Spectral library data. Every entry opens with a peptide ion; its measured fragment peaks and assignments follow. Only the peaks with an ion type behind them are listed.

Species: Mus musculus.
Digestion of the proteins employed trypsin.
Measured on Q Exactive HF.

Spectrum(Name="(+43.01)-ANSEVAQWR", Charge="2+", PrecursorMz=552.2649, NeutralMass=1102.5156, peaks=[
    (84.04, 7, "immonium E-H2O"),
    (87.06, 29, "a1"),
    (101.07, 8, "immonium Q"),
    (115.05, 26, "b1"),
    (158.09, 12, "y1-NH3"),
    (175.12, 42, "y1"),
    (229.09, 12, "b2"),
    (298.11, 21, "b3-H2O"),
    (344.17, 18, "y2-NH3"),
    (361.20, 20, "y2"),
    (427.15, 15, "b4-H2O"),
    (489.26, 16, "y3"),
    (560.29, 90, "y4"),
    (659.36, 100, "y5"),
    (788.41, 24, "y6"),
    (875.44, 32, "y7")
])
Confidence in the match: 0.90

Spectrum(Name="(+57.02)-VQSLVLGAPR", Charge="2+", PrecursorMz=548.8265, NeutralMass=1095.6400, peaks=[
    (84.04, 4, "immonium Q-NH3"),
    (86.10, 20, "immonium L/I"),
    (101.07, 5, "immonium Q"),
    (129.10, 100, "a1"),
    (143.12, 16, "int. LG-CO"),
    (171.11, 7, "int. LG"),
    (173.13, 14, "int. SL-CO"),
    (175.12, 8, "y1"),
    (201.12, 5, "int. SL"),
    (255.14, 13, "y2-NH3"),
    (272.17, 6, "y2"),
    (285.16, 12, "b2"),
    (354.18, 8, "b3-H2O"),
    (372.19, 5, "b3"),
    (400.23, 15, "y4"),
    (467.26, 5, "b4-H2O"),
    (513.32, 24, "y5"),
    (612.38, 21, "y6"),
    (725.47, 14, "y7"),
    (812.50, 67, "y8"),
    (923.54, 7, "y9-NH3"),
    (940.55, 12, "y9")
])
Confidence in the match: 0.85